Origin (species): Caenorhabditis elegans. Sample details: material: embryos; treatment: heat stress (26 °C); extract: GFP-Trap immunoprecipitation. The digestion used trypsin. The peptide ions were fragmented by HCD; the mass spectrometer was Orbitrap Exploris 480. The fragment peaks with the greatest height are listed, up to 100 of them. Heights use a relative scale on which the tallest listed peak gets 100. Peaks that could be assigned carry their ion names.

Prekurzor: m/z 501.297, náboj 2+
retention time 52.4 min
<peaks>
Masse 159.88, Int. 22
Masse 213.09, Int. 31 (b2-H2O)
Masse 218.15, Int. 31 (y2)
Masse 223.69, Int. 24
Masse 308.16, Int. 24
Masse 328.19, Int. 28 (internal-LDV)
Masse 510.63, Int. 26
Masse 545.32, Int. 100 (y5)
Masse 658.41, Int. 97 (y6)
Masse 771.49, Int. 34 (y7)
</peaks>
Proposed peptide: ETILDVLAK
Confidence: 99%
Modifications: none; Chemical formula: C45H80N10O15; Calculated monoisotopic mass: 1000.5805 Da; Explained intensity: 77%; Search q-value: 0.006; Taxon: Caenorhabditis elegans; Observed mass: 1000.579 Da; Order taken from the database: E1-T2, D5-L7, A8-K9